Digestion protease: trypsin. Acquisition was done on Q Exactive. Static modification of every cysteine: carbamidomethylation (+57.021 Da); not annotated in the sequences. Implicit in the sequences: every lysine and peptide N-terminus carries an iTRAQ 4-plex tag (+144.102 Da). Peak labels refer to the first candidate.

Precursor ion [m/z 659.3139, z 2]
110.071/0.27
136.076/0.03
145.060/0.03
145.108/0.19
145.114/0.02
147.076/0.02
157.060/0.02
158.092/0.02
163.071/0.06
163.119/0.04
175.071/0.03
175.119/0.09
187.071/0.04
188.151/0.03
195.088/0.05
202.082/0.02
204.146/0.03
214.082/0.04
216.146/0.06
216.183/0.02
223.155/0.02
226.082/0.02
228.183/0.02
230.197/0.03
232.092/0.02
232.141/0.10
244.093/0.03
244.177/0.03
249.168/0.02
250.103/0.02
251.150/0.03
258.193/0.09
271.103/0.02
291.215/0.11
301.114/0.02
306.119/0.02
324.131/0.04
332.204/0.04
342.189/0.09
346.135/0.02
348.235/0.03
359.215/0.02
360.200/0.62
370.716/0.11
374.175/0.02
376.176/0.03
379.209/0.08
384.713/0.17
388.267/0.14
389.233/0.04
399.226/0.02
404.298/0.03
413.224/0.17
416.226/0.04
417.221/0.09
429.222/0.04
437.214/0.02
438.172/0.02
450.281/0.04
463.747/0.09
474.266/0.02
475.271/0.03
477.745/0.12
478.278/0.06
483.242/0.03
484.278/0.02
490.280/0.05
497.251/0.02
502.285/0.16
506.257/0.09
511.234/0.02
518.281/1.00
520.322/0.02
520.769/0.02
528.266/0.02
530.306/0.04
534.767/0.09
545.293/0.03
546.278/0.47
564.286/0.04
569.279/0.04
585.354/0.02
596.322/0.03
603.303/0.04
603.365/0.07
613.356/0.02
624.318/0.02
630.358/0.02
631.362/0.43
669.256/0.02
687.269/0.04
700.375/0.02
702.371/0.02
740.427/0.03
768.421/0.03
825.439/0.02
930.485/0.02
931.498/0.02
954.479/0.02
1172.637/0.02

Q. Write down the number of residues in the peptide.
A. Residue count: 12.

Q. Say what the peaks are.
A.
m/z 163.071: y(2)
m/z 250.103: y(3)
m/z 687.269: y(8)
m/z 258.193: b(1)
m/z 389.233: b(2)
m/z 518.281: b(3)
m/z 631.362: b(4)
m/z 768.421: b(5)
m/z 825.439: b(6)
m/z 413.224: b(6)²⁺
m/z 954.479: b(7)
m/z 477.745: b(7)²⁺
m/z 506.257: b(8)²⁺
m/z 534.767: b(9)²⁺
m/z 145.060: y(2)-H2O
m/z 232.092: y(3)-H2O
m/z 346.135: y(5)-H2O
m/z 669.256: y(8)-H2O
m/z 613.356: b(4)-H2O
m/z 497.251: b(8)-H2O²⁺
m/z 569.279: b(10)-H2O²⁺
m/z 230.197: a(1)
m/z 490.280: a(3)
m/z 603.365: a(4)
m/z 740.427: a(5)
m/z 202.082: internal GGS
m/z 226.082: internal GEG-H2O
m/z 244.093: internal GEG
m/z 301.114: internal GEGG
m/z 306.119: internal HGE-H2O
m/z 324.131: internal HGE
m/z 374.175: internal MEL
m/z 437.214: internal ELHG
m/z 511.234: internal MELH
m/z 110.071: imm H
m/z 145.108: tag ion

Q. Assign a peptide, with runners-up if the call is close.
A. LMELHGEGGSSG
Confidence in the match: 99%

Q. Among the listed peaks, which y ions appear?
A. y2, y3 and y8.

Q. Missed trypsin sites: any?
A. None.

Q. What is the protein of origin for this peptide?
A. Small ribosomal subunit protein eS1 (Rps3a, P97351), residues 228 to 239 (not unique: other genes encoding it, 1).